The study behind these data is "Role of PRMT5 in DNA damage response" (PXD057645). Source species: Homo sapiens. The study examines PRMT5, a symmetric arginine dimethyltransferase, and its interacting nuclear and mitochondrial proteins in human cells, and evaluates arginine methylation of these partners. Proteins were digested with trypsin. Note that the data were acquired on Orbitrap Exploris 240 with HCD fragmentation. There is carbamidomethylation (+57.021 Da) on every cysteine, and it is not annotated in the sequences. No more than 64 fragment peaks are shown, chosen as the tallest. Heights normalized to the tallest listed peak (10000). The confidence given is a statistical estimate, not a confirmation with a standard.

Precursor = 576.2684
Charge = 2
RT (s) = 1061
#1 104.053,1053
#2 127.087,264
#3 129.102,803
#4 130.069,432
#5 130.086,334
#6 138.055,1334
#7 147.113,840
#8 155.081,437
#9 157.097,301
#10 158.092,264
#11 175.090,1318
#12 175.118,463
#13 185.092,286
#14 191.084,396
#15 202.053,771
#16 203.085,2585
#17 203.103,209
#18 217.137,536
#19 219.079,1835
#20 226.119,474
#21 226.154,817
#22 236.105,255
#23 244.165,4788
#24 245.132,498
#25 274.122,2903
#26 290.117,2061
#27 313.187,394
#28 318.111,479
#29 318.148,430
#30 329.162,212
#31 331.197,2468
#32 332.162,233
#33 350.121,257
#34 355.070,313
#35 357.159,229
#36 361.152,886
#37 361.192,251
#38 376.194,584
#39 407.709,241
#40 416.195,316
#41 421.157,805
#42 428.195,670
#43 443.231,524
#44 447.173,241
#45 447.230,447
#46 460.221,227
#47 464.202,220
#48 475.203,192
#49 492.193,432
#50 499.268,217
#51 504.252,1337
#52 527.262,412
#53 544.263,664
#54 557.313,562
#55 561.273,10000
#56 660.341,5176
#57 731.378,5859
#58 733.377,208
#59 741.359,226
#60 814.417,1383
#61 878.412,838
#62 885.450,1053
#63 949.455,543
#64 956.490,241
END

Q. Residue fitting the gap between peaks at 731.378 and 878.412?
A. It works out to 147.034, which fits methionine (M) with oxidation (residue mass 147.035).

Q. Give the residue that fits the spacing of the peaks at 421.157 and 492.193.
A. The step is 71.036; alanine (A) has residue mass 71.037 and matches it.

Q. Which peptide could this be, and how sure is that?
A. MAAM(+15.99)AVGGAGGSR (almost certain, 99%)

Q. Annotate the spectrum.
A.
ion	m/z
immonium M	104.053
int. VG-28	129.102
int. VG	157.097
y1-17	158.092
a2	175.090
y1	175.118
int. AM(+15.99)-28	191.084
b2	203.085
int. AM(+15.99)	219.079
b3	274.122
int. AAM(+15.99)	290.117
int. M(+15.99)AV	318.148
b4-64	357.159
int. AAM(+15.99)A	361.152
y4	376.194
b4	421.157
b5-64	428.195
y5	447.230
a5	464.202
b5	492.193
y6	504.252
b6-64	527.262
y7	561.273
y8	660.341
y9	731.378
y10-64	814.417
y10	878.412
y11-64	885.450
y11	949.455
y12-64	956.490

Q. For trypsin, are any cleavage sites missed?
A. No site was missed.

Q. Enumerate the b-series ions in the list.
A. b2, b3, b4 and b5.

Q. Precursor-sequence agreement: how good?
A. With a calculated m/z of 576.2684, the error comes to -0.1 ppm.